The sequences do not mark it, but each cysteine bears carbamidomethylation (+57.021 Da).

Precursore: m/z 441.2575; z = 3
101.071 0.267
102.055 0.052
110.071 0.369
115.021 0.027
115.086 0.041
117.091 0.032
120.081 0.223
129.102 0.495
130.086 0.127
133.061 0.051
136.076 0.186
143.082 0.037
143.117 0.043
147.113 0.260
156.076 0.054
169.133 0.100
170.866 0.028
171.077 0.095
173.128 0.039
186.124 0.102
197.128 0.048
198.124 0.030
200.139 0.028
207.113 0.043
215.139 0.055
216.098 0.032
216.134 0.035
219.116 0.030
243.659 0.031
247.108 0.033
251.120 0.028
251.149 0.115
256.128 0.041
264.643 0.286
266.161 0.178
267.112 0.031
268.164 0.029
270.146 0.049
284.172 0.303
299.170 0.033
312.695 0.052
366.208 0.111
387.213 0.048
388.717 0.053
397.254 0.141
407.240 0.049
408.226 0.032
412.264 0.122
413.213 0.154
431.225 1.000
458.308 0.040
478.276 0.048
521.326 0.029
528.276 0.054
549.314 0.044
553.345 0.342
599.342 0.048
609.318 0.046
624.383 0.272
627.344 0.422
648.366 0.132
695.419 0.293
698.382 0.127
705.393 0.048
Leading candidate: KGSSAPVAAGVIHK
ID confidence: confident
Lower-ranked matches: nothing close
Order not fixed by the main ion series: K1-G2, S3-A5, G10-V11
Identified fragments: 147.113 is y1, 284.172 is y2, 397.254 is y3, 553.345 is y5, 624.383 is y6, 312.695 is y6^2+, 695.419 is y7, 186.124 is b2, 431.225 is b5, 528.276 is b6, 264.643 is b6^2+, 627.344 is b7, 698.382 is b8, 129.102 is y1-18, 130.086 is y1-17, 266.161 is y2-18, 256.128 is b3-17, 413.213 is b5-18, 207.113 is b5-18^2+, 115.086 is AA-28 internal, 143.082 is AA internal, 169.133 is PV-28 internal, 197.128 is PV internal, 251.149 is IH internal, 268.164 is APV internal, 299.170 is VAAG internal, 407.240 is GVIH internal, 110.071 is Imm-H

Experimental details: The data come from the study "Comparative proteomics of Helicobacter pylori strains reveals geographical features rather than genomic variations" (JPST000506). Sample conditions: organism: Helicobacter pylori. The digesting enzyme was trypsin.